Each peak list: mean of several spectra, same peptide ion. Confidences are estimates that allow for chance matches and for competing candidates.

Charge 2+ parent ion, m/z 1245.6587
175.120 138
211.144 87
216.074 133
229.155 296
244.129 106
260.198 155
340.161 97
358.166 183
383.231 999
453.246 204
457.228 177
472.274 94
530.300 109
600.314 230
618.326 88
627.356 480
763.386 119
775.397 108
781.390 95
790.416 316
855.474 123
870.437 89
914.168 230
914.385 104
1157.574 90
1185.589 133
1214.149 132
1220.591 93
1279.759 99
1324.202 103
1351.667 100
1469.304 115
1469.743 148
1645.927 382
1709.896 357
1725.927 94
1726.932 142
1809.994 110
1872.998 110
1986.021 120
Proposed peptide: GGAATLFYPM[+15.9949]WHLEVESLLVLK
Conf.: uncertain, 60%
Labelled peaks:
175.120 138 ?
211.144 87 ?
216.074 133 ?
229.155 296 ?
244.129 106 int. AAT
260.198 155 y2
340.161 97 b5-18
358.166 183 b5
383.231 999 ?
453.246 204 b6-18
457.228 177 ?
472.274 94 ?
530.300 109 ?
600.314 230 b7-18
618.326 88 b7
627.356 480 ?
763.386 119 b8-18
775.397 108 ?
781.390 95 b8
790.416 316 ?
855.474 123 y14^2
870.437 89 ?
914.168 230 ?
914.385 104 ?
1157.574 90 ?
1185.589 133 ?
1214.149 132 ?
1220.591 93 ?
1279.759 99 y11
1324.202 103 ?
1351.667 100 ?
1469.304 115 ?
1469.743 148 ?
1645.927 382 y14-64
1709.896 357 ?
1725.927 94 ?
1726.932 142 ?
1809.994 110 ?
1872.998 110 y15
1986.021 120 ?

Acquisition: The sample comes from Escherichia coli. Fragmentation was carried out by HCD.